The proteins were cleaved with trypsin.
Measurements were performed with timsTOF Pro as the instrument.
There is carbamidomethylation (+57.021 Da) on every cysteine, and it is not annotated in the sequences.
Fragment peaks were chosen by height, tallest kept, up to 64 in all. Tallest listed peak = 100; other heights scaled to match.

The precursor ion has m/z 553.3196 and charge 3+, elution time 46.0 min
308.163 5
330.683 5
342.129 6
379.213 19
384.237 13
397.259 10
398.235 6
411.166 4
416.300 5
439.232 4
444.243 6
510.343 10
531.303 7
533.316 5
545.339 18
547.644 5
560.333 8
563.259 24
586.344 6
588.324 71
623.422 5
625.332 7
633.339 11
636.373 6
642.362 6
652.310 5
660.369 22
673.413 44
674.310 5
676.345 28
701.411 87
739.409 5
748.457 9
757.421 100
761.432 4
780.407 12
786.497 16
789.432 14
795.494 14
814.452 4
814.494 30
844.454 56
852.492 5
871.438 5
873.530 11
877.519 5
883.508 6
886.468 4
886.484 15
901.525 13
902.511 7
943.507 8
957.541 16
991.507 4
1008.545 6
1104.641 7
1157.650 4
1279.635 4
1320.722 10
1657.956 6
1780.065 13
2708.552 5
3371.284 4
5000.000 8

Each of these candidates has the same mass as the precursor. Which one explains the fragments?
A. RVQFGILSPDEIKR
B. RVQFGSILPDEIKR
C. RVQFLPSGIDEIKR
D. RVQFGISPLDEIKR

Option A, RVQFGILSPDEIKR.

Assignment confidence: almost certain, 99%
Annotated peaks:
330.68 y5 2+
342.13 int. PDE
379.21 y6 2+
384.24 b3
416.30 y3
531.30 b4
545.34 y4
547.64 precursor-NH3 3+
560.33 a5
588.32 b5
642.36 y5-H2O
660.37 y5
673.41 a6
701.41 b6
739.41 y6-H2O
757.42 y6
786.50 a7
814.49 b7
844.45 y7
873.53 a8
883.51 b8-H2O
901.53 b8
957.54 y8